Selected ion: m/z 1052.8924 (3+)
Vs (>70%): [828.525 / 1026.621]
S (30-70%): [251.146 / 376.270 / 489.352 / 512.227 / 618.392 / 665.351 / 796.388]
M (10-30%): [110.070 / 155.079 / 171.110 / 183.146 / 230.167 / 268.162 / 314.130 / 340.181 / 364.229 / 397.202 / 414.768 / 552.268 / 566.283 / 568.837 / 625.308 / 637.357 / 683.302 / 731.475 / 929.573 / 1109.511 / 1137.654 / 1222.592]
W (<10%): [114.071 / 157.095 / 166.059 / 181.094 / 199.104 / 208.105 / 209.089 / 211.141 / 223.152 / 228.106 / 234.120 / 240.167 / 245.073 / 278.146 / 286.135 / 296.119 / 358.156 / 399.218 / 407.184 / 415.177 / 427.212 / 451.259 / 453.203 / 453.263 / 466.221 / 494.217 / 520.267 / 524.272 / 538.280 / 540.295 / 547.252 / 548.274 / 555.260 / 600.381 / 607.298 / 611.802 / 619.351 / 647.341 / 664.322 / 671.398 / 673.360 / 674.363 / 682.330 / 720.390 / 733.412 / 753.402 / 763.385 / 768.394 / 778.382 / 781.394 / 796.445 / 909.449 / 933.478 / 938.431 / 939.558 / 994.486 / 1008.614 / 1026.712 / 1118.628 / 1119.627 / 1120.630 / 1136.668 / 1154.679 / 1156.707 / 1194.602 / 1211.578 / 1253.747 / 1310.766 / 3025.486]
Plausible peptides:
1. IHISDVMPTDLPGLEDLGVQPTPLELK[TMT6plex], very strong, 99%
PTMs: a TMT 6/10/11-plex tag on K27
Formula: C139[13C]4H235N32[15N]O44S
Error: -13.8 ppm
Bonds covered: 19 of 26
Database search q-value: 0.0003
Protein's organism: Mus musculus
Observed mass: 3155.655 Da
What each peak is: 376.270 (y1+), 489.352 (y2+), 618.392 (y3+), 731.475 (y4+), 828.525 (y5+), 414.768 (y5++), 929.573 (y6+), 1026.621 (y7+), 1154.679 (y8+), 1253.747 (y9+), 1310.766 (y10+), 251.146 (b2+), 364.229 (b3+), 451.259 (b4+), 566.283 (b5+), 665.351 (b6+), 796.388 (b7+), 994.486 (b9+), 1109.511 (b10+), 555.260 (b10++), 1222.592 (b11+), 611.802 (b11++), 600.381 (y3-H2O+), 1008.614 (y7-H2O+), 1136.668 (y8-H2O+), 1137.654 (y8-NH3+), 568.837 (y8-H2O++), 548.274 (b5-H2O+), 647.341 (b6-H2O+), 778.382 (b7-H2O+), 223.152 (a2+), 637.357 (a6+), 768.394 (a7+), 1194.602 (a11+), 155.079 (int. PG), 157.095 (int. GV), 171.110 (int. GL), 181.094 (int. PT-H2O), 183.146 (int. LP-CO), 199.104 (int. PT), 211.141 (int. LP), 245.073 (int. ED), 268.162 (int. LPG), 286.135 (int. DLG), 296.119 (int. PTD-H2O), 314.130 (int. PTD), 340.181 (int. PLE), 358.156 (int. LED), 397.202 (int. PGLE), 415.177 (int. GLED), 427.212 (int. PTDL), 453.203 (int. HISD), 453.263 (int. PLEL), 512.227 (int. PGLED), 538.280 (int. PTPLE), 625.308 (int. PGLEDL), 110.070 (immonium H), 230.167 (intact tag)

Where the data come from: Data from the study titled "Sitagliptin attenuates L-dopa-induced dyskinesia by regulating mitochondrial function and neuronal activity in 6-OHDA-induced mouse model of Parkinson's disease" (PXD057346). The sample originates from Mus musculus. Sample conditions: run type: fraction series; material: striatum; mixed conditions: vehicle + L-dopa and sitagliptin + L-dopa; fraction: fraction 01. Digestion of the proteins employed trypsin. Note that the data were acquired on Orbitrap Exploris 240 with HCD fragmentation.